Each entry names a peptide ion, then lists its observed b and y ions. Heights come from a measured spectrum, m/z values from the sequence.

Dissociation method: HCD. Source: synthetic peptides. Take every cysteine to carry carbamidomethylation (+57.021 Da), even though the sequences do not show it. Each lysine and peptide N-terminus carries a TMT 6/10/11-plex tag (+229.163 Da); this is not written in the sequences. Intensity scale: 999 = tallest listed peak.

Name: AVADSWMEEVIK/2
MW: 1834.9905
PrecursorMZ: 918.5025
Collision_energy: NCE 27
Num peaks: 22
301.207 230 b1
376.276 819 y1
400.276 390 b2
471.313 270 b3
489.360 400 y2
586.340 999 b4
588.428 210 y3
673.372 160 b5
717.471 180 y4
846.513 180 y5
859.451 200 b6
977.554 210 y6
990.492 150 b7
1119.534 110 b8
1163.633 110 y7
1248.577 160 b9
1250.665 460 y8
1347.645 130 b10
1365.692 100 y9
1436.729 110 y10
1460.729 140 b11
1535.798 90 y11

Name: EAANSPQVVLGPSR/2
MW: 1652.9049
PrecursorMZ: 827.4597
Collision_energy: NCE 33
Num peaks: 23
175.119 270 y1
262.151 20 y2
359.213 999 b1
416.225 420 y4
430.250 549 b2
476.782 10 y9 2+
501.287 410 b3
529.309 230 y5
615.330 440 b4
628.378 160 y6
702.362 559 b5
727.446 70 y7
799.415 10 b6
855.505 30 y8
927.473 190 b7
952.557 360 y9
1026.542 190 b8
1039.589 170 y10
1125.610 190 b9
1153.632 150 y11
1224.670 160 y12
1238.694 100 b10
1295.716 280 b11

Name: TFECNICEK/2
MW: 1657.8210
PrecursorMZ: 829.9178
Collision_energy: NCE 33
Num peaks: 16
331.218 869 b1
376.276 999 y1
478.286 410 b2
505.318 360 y2
607.329 649 b3
665.349 869 y3
767.360 260 b4
778.433 320 y4
881.402 539 b5
892.476 250 y5
994.487 350 b6
1052.507 400 y6
1154.517 150 b7
1181.549 210 y7
1283.560 170 b8
1328.618 270 y8

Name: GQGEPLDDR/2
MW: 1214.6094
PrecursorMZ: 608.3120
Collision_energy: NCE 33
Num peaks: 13
175.119 420 y1
287.192 40 b1
290.146 999 y2
405.173 30 y3
415.250 40 b2
472.272 30 b3
601.314 410 b4
615.310 230 y5
801.374 20 y7
811.451 60 b6
926.478 569 b7
929.432 10 y8
1041.505 150 b8

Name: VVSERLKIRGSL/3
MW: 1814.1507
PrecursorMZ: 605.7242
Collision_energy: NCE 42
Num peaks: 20
132.102 150 y1
219.134 100 y2
329.239 999 b1
400.745 450 b5 2+
428.307 500 b2
432.257 200 y4
508.345 200 y7 2+
515.339 450 b3
545.341 200 y5
586.395 899 y8 2+
635.916 150 b7 2+
644.382 599 b4
650.917 100 y9 2+
692.458 200 b8 2+
694.433 200 y10 2+
743.967 599 y11 2+
800.483 200 b5
902.598 200 y6
913.567 100 b6
1015.683 200 y7